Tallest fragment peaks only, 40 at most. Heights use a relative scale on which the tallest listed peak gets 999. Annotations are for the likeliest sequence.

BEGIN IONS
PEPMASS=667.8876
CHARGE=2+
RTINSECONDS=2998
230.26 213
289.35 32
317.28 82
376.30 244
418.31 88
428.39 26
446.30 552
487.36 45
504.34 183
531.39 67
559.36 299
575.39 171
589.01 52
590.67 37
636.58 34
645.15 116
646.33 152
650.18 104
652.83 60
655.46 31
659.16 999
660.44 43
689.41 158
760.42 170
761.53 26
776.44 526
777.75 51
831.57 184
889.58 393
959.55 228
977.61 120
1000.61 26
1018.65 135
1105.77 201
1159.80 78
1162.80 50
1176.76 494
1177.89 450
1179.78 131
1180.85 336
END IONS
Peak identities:
y1	376.30
y2	504.34
y3	575.39
y4	689.41
y5	776.44
y6	889.58
y7	1018.65
b1	317.28
b2	446.30
b3	559.36
b4	646.33
b5	760.42
b6	831.57
b7	959.55
y2-17	487.36
y7-18	1000.61
b2-18	428.39
a1	289.35
a2	418.31
a3	531.39
precursor-18^2	659.16
b5+i	761.53
Rank 1: [TMT6plex]-SEISNAQK[TMT6plex], almost certain, 99%
Calculated mass: 1333.7607 Da
Mass error: -0.1 ppm
Intensity explained: 65%
Species: Paratrimastix pyriformis

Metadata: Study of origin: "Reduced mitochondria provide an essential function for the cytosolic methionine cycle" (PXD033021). The sample was taken from Paratrimastix pyriformis. Conditions of this sample: material: cells; tmt channels: differential centrifugation subcellular fractions (LOPIT). Peptides were produced with trypsin as the protease. The instrument was Orbitrap Fusion, and the fragmentation method was CID. Fragment m/z values are accurate only to about 0.5.